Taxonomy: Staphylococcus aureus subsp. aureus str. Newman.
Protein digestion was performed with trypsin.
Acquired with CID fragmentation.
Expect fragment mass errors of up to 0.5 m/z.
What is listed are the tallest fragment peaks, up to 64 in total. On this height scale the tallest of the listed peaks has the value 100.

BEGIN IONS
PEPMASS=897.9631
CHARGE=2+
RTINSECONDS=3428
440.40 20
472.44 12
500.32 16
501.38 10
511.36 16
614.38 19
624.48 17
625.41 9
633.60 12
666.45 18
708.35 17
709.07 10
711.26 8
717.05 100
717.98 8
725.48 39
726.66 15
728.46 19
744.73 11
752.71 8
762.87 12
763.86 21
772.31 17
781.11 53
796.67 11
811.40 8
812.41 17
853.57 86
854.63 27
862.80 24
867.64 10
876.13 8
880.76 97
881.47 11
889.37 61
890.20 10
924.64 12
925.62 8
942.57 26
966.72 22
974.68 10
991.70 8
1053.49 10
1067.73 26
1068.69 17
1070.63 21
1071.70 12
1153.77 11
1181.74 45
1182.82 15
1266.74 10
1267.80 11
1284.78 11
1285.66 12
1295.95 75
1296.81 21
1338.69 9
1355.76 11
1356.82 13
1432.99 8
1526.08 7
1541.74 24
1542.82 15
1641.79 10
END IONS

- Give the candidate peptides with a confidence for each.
  AYGAHNNTLGATLAGEVK[Label:13C(6)15N(2)] (99%)

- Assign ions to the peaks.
  440.40 y4, 472.44 a5, 500.32 b5, 511.36 y5, 614.38 b6, 624.48 y6, 625.41 y6 isotope, 717.05 y14++, 725.48 y7, 726.66 y7 isotope, 728.46 b7, 752.71 y15++, 781.11 y16++, 796.67 y8, 811.40 b8-H2O, 812.41 b8-NH3, 853.57 y9, 854.63 y9 isotope, 862.80 y17++, 889.37 prec-H2O++, 942.57 b9, 966.72 y10, 1053.49 b11-NH3, 1067.73 y11, 1068.69 y11 isotope, 1070.63 b11, 1071.70 b11 isotope, 1181.74 y12, 1182.82 y12 isotope, 1266.74 b13-H2O, 1267.80 b13-NH3, 1284.78 b13, 1295.95 y13, 1296.81 y13 isotope, 1338.69 b14-NH3, 1355.76 b14, 1432.99 y14, 1541.74 b16, 1542.82 b16 isotope

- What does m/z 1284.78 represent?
  Assignment for m/z 1284.78: b13, i.e. the first 13 residues (AYGAHNNTLGATL), charge 1+.